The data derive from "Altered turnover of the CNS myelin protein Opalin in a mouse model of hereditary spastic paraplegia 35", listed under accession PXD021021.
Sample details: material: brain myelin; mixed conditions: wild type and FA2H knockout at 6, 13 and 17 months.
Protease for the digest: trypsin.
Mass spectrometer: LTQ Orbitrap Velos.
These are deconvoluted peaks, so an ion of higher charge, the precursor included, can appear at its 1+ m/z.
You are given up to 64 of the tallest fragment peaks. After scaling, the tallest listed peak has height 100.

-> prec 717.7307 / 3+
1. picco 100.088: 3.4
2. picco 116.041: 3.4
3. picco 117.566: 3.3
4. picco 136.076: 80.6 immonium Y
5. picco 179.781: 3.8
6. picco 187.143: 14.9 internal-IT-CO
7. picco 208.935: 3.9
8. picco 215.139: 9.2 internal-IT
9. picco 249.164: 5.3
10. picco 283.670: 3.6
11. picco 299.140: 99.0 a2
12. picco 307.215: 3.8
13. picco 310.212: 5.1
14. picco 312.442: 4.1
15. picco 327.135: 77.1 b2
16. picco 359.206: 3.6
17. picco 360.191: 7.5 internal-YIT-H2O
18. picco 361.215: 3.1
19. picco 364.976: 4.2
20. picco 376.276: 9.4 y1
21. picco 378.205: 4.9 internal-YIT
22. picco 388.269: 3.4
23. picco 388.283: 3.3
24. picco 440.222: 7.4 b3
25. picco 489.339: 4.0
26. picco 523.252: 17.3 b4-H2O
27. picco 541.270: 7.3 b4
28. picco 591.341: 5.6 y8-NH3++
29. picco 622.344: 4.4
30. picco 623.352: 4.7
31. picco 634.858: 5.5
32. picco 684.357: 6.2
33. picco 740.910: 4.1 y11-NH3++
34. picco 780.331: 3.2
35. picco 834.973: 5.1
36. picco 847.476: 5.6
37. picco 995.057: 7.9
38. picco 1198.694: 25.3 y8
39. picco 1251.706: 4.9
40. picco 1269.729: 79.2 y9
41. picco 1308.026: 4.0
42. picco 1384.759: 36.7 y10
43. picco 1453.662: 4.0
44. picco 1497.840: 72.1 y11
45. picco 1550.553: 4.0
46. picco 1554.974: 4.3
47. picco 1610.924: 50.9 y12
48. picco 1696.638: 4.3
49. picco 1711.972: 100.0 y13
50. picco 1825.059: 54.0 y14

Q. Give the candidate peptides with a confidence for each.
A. YYITIIDAPGHRDFIK(+229.16)
Match probability: 0.98

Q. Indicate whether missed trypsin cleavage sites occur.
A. 1 in total, after R12.

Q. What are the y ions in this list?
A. y1, y8, y9, y10, y11, y12, y13 and y14.